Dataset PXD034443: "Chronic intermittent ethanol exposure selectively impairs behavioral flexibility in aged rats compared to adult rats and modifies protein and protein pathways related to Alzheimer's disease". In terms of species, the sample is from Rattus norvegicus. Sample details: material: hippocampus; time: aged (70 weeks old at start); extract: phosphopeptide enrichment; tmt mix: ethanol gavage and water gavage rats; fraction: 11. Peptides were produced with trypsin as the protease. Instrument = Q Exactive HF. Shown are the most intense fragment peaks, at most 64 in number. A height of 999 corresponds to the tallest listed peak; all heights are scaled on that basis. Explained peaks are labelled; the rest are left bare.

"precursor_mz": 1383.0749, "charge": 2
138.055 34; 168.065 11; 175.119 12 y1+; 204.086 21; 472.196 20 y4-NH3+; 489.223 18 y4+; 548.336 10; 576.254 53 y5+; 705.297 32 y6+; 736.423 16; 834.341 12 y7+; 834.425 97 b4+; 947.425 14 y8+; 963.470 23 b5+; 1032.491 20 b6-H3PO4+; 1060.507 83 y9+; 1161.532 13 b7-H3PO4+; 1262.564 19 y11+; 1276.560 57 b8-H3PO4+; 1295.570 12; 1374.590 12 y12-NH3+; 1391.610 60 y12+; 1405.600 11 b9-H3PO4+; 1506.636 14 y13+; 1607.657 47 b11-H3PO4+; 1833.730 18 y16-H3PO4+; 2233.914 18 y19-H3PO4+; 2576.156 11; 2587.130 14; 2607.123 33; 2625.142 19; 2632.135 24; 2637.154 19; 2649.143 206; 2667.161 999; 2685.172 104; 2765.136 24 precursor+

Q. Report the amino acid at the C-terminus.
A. The residue is arginine (R).

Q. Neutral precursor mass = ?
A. 2764.135 Da = 2 × (m/z − 1.00728).

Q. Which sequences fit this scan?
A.
#1 (tmtpro)-EREDES(ph)EDESDILEESPC(cam)GR [very high]

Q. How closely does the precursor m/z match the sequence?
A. The m/z calculates to 1383.0744, so the error is +0.3 ppm.

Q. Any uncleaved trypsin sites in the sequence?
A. Uncut after R2; total 1.

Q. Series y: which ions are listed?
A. y1, y4, y5, y6, y7, y8, y9, y11, y12 and y13.

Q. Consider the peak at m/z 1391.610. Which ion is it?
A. The peak at m/z 1391.610 belongs to y12+, i.e. the last 12 residues (ESDILEESPCGR), charge 1+.